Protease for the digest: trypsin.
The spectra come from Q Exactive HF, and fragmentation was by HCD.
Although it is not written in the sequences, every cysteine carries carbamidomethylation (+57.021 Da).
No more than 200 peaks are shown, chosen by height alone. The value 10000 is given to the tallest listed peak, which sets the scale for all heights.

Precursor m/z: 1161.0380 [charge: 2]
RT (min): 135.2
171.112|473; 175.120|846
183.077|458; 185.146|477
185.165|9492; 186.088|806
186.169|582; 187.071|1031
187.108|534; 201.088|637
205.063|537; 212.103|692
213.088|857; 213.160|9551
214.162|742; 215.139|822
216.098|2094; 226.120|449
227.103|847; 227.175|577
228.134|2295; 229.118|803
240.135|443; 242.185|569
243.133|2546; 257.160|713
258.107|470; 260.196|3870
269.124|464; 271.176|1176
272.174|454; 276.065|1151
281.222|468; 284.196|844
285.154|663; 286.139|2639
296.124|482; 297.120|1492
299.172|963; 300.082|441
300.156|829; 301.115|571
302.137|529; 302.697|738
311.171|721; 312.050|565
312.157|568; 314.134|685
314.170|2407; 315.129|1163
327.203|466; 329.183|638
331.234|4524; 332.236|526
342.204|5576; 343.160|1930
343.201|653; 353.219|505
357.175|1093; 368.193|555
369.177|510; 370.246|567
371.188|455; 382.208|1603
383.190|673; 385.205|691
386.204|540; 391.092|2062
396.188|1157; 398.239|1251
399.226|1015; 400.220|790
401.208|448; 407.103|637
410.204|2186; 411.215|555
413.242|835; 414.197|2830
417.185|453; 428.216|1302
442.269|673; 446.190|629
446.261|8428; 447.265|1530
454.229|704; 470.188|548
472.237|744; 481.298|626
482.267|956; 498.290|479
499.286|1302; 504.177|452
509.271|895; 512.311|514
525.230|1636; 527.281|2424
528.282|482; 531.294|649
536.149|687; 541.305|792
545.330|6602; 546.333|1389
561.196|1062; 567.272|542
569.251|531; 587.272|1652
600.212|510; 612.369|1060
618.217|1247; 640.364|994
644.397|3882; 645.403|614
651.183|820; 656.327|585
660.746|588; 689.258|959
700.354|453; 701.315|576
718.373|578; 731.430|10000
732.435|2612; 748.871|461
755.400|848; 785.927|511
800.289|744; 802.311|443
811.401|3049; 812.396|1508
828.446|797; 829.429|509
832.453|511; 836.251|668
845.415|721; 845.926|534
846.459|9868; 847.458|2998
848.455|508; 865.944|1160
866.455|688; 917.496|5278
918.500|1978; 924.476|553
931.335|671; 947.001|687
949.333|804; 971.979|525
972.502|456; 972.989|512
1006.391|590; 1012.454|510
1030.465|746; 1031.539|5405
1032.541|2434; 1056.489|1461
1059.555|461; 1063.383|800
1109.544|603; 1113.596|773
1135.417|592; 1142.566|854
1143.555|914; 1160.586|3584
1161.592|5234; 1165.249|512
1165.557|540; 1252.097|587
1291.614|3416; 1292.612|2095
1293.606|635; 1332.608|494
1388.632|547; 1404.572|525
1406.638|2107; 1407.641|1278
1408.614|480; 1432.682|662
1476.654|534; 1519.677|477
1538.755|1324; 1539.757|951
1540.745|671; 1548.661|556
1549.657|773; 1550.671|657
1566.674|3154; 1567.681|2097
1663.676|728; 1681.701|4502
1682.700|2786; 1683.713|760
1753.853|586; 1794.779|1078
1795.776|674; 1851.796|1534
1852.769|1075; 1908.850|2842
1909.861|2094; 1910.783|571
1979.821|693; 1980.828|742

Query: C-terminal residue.
Lysine (K).

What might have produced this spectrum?
VLEAGGLDCDMENAN[Deamidated]SVVDALK
P(correct): 0.99

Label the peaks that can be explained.
int GL at 171.112 | int EA-H2O at 183.077 | a2 at 185.165 | int NA at 186.088 | a2 isotope at 186.169 | int AN[Deamidated] at 187.071 | int SV at 187.108 | int EA at 201.088 | b2 at 213.160 | b2 isotope at 214.162 | int LE-CO at 215.139 | int GGL at 228.134 | int LD at 229.118 | y2-H2O at 242.185 | int LE at 243.133 | int EAG at 258.107 | y2 at 260.196 | int DC at 276.065 | int GLD at 286.139 | int ENA-H2O at 297.120 | int AGGL at 299.172 | int DAL at 300.156 | int NAN[Deamidated] at 301.115 | int N[Deamidated]SV at 302.137 | int LEA at 314.170 | int ENA at 315.129 | y3 at 331.234 | y3 isotope at 332.236 | b3 at 342.204 | int GGLD at 343.160 | int DCD at 391.092 | int VDAL at 399.226 | int CDM at 407.103 | b4 at 413.242 | y4 at 446.261 | y4 isotope at 447.265 | a6 at 499.286 | int LDCD at 504.177 | b6-H2O at 509.271 | b6 at 527.281 | b6 isotope at 528.282 | int CDME at 536.149 | y5 at 545.330 | y5 isotope at 546.333 | a7 at 612.369 | b7 at 640.364 | y6 at 644.397 | y6 isotope at 645.403 | y7 at 731.430 | y7 isotope at 732.435 | b8 at 755.400 | y8-H2O at 828.446 | y8-NH3 at 829.429 | y8 at 846.459 | y8 isotope at 847.458 | y8 2nd isotope at 848.455 | y9 at 917.496 | y9 isotope at 918.500 | b10-H2O at 1012.454 | b10 at 1030.465 | y10 at 1031.539 | y10 isotope at 1032.541 | y11-H2O at 1142.566 | y11-NH3 at 1143.555 | y12 at 1291.614 | y12 isotope at 1292.612 | y12 2nd isotope at 1293.606 | y13-H2O at 1388.632 | b13 at 1404.572 | y13 at 1406.638 | y13 isotope at 1407.641 | y14-H2O at 1548.661 | y14-NH3 at 1549.657 | y14-NH3 isotope at 1550.671 | y14 at 1566.674 | y14 isotope at 1567.681 | y15-H2O at 1663.676 | y15 at 1681.701 | y15 isotope at 1682.700 | y15 2nd isotope at 1683.713 | y16 at 1794.779 | y16 isotope at 1795.776 | y17 at 1851.796 | y18 at 1908.850 | y18 isotope at 1909.861

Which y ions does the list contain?
y2, y3, y4, y5, y6, y7, y8, y9, y10, y12, y13, y14, y15, y16, y17 and y18.

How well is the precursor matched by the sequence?
Calculation gives m/z 1161.0354, hence an error of +2.2 ppm.

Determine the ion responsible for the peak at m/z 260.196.
That peak, m/z 260.196, is y2: the last 2 residues (LK), charge 1+.

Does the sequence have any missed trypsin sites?
No, none.